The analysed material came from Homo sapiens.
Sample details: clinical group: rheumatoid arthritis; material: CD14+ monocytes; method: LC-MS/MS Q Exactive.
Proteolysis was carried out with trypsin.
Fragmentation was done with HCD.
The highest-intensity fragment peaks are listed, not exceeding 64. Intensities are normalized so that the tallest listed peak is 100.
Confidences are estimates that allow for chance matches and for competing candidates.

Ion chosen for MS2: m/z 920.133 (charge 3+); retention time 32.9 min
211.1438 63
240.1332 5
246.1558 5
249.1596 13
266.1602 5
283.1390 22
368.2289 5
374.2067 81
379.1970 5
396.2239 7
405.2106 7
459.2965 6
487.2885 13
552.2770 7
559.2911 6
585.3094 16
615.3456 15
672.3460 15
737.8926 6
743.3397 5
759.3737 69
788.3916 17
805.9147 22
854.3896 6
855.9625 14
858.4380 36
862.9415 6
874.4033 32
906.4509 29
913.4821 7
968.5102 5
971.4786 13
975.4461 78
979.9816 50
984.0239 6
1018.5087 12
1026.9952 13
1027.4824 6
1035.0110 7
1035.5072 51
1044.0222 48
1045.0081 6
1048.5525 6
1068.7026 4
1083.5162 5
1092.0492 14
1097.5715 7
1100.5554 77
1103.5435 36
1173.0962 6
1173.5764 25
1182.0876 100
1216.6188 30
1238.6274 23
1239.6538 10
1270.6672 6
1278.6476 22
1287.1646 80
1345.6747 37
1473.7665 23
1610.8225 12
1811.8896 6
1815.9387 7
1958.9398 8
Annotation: [(246.1558, "y(2)"), (585.3094, "y(5)"), (672.3460, "y(6)"), (759.3737, "y(7)"), (874.4033, "y(8)"), (975.4461, "y(9)"), (1103.5435, "y(10)"), (552.2770, "y(10)++"), (1216.6188, "y(11)"), (1345.6747, "y(12)"), (1473.7665, "y(13)"), (1610.8225, "y(14)"), (805.9147, "y(14)++"), (862.9415, "y(15)++"), (1811.8896, "y(16)"), (906.4509, "y(16)++"), (1958.9398, "y(17)"), (979.9816, "y(17)++"), (1100.5554, "y(19)++"), (1182.0876, "y(20)++"), (1238.6274, "y(21)++"), (1287.1646, "y(22)++"), (858.4380, "y(22)+++"), (283.1390, "b(3)"), (396.2239, "b(4)"), (559.2911, "b(5)"), (1044.0222, "b(18)++"), (971.4786, "y(17)-NH3++"), (1092.0492, "y(19)-NH3++"), (1173.0962, "y(20)-H2O++"), (1173.5764, "y(20)-NH3++"), (1278.6476, "y(22)-NH3++"), (379.1970, "b(4)-NH3"), (1035.0110, "b(18)-H2O++"), (1035.5072, "b(18)-NH3++"), (368.2289, "a(4)"), (211.1438, "PI internal"), (266.1602, "HK internal"), (374.2067, "PIY internal"), (405.2106, "YIQ internal"), (487.2885, "PIYI internal"), (615.3456, "PIYIQ internal")]
Assignment: GQPIYIQFSNHKELKTDSSPNQAR
Match confidence: 99%
Calculated mass: 2757.3834 Da | Backbone bonds with an ion: 18 of 23 | Protein's organism: Homo sapiens